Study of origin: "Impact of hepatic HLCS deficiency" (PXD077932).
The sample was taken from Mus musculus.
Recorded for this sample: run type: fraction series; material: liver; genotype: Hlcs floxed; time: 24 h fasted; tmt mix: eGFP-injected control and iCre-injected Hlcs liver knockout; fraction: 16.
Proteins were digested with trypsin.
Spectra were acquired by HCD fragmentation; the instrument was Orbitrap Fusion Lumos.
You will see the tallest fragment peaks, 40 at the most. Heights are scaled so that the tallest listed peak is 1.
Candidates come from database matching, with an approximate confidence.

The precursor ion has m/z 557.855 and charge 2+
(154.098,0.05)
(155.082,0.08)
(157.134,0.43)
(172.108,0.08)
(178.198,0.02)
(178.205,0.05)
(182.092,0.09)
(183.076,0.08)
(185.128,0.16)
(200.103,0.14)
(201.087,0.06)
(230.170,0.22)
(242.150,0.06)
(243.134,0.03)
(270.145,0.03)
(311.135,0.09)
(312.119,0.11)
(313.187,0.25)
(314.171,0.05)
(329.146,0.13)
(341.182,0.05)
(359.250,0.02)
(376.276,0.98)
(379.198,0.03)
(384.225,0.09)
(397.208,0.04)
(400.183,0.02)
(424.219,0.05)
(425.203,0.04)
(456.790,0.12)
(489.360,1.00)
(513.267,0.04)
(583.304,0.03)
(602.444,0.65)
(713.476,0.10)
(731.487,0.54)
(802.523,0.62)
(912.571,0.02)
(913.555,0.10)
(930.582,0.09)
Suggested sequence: AIQAELLK[TMT6plex] [0.99]
Elemental formula: C48[13C]4H92N11[15N]O14 | Calculated monoisotopic mass: 1113.6960 Da | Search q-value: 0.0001 | Taxon: Mus musculus | Precursor neutral mass: 1113.695 Da | Order not fixed by the main ion series: A1-I2
Marked peaks:
157.134,a2
172.108,internal QA-CO
183.076,internal AE-H2O
185.128,b2
200.103,internal QA
201.087,internal AE
230.170,intact tag
242.150,internal IQ
243.134,internal EL
311.135,internal QAE-H2O
313.187,b3
314.171,internal AEL
329.146,internal QAE
359.250,y1-NH3
376.276,y1
384.225,b4
456.790,y6-H2O 2+
489.360,y2
513.267,b5
602.444,y3
713.476,y4-H2O
731.487,y4
802.523,y5
912.571,y6-H2O
913.555,y6-NH3
930.582,y6